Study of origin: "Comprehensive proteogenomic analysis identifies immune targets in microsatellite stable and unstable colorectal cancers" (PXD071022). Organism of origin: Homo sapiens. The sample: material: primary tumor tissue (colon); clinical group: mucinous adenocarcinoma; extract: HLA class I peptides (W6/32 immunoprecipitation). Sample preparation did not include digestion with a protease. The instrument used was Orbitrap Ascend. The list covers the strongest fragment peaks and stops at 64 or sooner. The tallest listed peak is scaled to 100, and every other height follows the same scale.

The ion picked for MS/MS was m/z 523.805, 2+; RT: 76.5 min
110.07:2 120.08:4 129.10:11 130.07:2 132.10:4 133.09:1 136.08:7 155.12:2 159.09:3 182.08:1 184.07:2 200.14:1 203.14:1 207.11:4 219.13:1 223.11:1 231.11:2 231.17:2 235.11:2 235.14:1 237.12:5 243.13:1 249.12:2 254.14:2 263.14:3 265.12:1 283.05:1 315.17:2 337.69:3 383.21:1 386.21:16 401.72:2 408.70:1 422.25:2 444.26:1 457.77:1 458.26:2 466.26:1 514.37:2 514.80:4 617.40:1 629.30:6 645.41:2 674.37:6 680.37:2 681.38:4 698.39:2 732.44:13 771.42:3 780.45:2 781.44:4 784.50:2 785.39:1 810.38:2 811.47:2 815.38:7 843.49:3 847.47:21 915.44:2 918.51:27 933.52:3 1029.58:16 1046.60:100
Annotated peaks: {"y1 +L": 132.10, "y4 +IRL": 514.37, "y5 +M": 645.41, "y6 +S": 732.44, "y7 +D": 847.47, "y8 +A": 918.51, "b2 +KA": 200.14, "b3 +D": 315.17, "b7++": 401.72, "b6-NH3": 629.30, "p-H2O++": 514.80, "p": 1046.60}
Call: KADSMIRLL
Reliability: 99%
Modifications: none
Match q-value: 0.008
Organism: Homo sapiens
Order taken from the database: I6-R7